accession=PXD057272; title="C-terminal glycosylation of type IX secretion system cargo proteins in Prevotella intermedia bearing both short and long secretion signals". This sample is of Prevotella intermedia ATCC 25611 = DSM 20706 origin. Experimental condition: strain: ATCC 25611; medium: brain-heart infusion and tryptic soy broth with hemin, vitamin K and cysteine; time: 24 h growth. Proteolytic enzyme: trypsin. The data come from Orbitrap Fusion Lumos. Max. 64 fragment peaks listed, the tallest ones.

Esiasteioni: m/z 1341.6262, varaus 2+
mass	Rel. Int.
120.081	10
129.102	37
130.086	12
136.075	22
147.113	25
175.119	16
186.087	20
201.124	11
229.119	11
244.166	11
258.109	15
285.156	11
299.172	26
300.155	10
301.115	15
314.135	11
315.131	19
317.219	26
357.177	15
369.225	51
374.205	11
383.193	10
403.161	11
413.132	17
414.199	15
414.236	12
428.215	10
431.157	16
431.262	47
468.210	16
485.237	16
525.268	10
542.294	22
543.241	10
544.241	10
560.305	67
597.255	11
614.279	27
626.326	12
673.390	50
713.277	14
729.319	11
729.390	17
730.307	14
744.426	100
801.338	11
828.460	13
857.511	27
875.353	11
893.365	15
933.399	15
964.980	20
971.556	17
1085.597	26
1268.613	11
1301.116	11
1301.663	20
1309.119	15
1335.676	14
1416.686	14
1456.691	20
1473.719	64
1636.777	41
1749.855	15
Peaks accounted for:
147.113  y(1)
317.219  y(3)
431.262  y(4)
560.305  y(5)
673.390  y(6)
744.426  y(7)
857.511  y(8)
971.556  y(9)
1085.597  y(10)
1301.663  y(12)
1416.686  y(13)
1473.719  y(14)
1636.777  y(15)
1749.855  y(16)
300.155  b(3)
357.177  b(4)
485.237  b(5)
614.279  b(6)
933.399  b(9)
129.102  y(1)-H2O
130.086  y(1)-NH3
414.236  y(4)-NH3
542.294  y(5)-H2O
1456.691  y(14)-NH3
468.210  b(5)-NH3
597.255  b(6)-NH3
186.087  internal-GQ
201.124  internal-DL-CO
229.119  internal-DL
258.109  internal-QE
285.156  internal-NGL
299.172  internal-LGQ
301.115  internal-ENG
315.131  internal-GQE
414.199  internal-DLGQ
428.215  internal-LGQE
120.081  F immonium
136.075  Y immonium
Best candidate: ADLGQEN[+0.9840]GFLYGDTDNNIAIENGLK - very high, 98%
Formula: C115H176N30O44
Monoisotopic mass: 2681.2457 Da
Explained intensity: 71%
Backbone bonds with an ion: 18 of 24
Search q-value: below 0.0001
Order not shown by the fragments: A1-L3, N7-F9, T14-D15, G23-L24